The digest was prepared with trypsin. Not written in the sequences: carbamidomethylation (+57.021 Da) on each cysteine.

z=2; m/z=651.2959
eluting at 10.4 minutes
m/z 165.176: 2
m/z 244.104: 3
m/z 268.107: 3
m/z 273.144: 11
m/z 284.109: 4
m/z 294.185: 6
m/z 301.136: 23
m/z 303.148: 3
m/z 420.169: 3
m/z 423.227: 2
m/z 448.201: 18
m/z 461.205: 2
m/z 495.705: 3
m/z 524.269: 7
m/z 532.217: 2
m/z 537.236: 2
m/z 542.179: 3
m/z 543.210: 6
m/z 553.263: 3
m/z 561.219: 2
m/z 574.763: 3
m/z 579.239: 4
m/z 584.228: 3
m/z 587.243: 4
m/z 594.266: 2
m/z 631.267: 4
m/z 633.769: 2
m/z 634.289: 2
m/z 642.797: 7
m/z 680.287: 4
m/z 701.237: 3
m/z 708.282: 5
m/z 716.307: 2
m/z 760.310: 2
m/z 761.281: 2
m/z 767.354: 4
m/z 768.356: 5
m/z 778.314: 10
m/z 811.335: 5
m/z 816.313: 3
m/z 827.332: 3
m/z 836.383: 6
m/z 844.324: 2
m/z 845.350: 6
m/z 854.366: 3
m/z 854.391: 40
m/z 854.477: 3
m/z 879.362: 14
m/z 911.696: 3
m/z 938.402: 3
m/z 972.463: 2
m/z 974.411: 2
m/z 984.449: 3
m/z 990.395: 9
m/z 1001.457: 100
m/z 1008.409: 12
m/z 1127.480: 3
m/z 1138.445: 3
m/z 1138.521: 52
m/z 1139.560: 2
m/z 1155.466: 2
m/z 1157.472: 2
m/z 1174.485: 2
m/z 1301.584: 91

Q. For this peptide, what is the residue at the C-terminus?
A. Lysine, written K.

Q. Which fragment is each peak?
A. {"y2 +FK": 294.185, "y3 +E": 423.227, "y4 +T": 524.269, "y6 +NE": 767.354, "y7 +S": 854.391, "y8 +F": 1001.457, "y9 +H": 1138.521, "b3 +YHF": 448.201, "b6 +SNE": 778.314, "b7 +T": 879.362, "b8 +E": 1008.409, "b9 +F": 1155.466, "y7-H2O": 836.383, "y8-NH3": 984.449, "b5-H2O": 631.267, "b6-H2O": 760.310, "b6-NH3": 761.281, "b8-H2O": 990.395, "b8-H2O++": 495.705, "b9-NH3": 1138.445, "a9": 1127.480, "precursor": 1301.584}

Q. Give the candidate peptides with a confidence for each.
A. YHFSNETEFK
Assignment confidence: 0.99